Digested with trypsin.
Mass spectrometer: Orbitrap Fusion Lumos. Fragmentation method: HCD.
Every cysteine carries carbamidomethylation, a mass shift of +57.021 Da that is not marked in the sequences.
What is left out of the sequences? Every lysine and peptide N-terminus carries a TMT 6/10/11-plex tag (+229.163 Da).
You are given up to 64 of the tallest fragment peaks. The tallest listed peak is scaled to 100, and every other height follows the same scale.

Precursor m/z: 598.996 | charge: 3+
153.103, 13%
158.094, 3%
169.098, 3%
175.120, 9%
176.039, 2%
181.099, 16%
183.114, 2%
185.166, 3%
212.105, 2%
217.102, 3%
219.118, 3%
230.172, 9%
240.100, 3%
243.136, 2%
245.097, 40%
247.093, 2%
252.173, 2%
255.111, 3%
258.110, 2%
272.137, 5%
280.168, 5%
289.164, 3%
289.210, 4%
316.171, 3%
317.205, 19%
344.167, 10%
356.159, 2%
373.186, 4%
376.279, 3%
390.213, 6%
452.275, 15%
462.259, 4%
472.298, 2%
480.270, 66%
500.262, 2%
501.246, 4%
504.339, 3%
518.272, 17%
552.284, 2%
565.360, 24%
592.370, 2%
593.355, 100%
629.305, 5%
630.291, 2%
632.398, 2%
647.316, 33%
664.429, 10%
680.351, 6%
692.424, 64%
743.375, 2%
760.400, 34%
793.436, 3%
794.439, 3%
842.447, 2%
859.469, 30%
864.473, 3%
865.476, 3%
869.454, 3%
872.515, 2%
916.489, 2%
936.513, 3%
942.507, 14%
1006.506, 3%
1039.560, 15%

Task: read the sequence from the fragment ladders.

The precursor is at m/z 598.996, its charge is 3+, and its neutral mass is 1793.966 Da.

y ladder, starting at 19.018 for water plus a proton, read from the C-terminus:
y1 175.120: +156.102 = R
y2 289.164: +114.044 = N
y3 390.213: +101.049 = T
y4 518.272: +128.059 = Q
y5 647.316: +129.044 = E
y6 760.400: +113.084 = L/I
y7 859.469: +99.069 = V
y8 1006.506: +147.037 = M(+15.99)
Beyond the last y ion, up to the whole peptide (MH+): 788.47 = a stretch of undetermined residues

b-ion ladder, read starting at the N-terminus, from a single proton (1.007):
b1 317.205: +316.198 = S with the terminal +229.16
b2 480.270: +163.065 = Y
b3 593.355: +113.085 = L/I
b4 692.424: +99.069 = V
b6 936.513: +244.089 = a mass that would fit D + E, or M(+15.99) + P

b 692.424 plus y 1006.506 differs from the neutral mass plus two protons by 97.05 = P

Sequence matched: SYLVPM(+15.99)VIEQTNR (theoretical mass 1793.955 Da). Telling L from I takes more than these masses.

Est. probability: 0.99
Peak assignments: y1-17 (158.094), y1 (175.120), int(PM(+15.99)-28) (217.102), intact tag (230.172), int(EQ-18) (240.100), int(IE) (243.136), int(PM(+15.99)) (245.097), int(EQ) (258.110), y2-17 (272.137), y2 (289.164), a1 (289.210), b1 (317.205), int(VPM(+15.99)) (344.167), y3-17 (373.186), y3 (390.213), a2 (452.275), b2-18 (462.259), b2 (480.270), y4-18 (500.262), y4-17 (501.246), y4 (518.272), y9^2+ (552.284), a3 (565.360), b3 (593.355), y5-18 (629.305), y5-17 (630.291), y5 (647.316), a4 (664.429), b4 (692.424), y6-17 (743.375), y6 (760.400), y7-17 (842.447), y7 (859.469), b6-64 (872.515), b6 (936.513), y8-64 (942.507), y8 (1006.506), y9-64 (1039.560)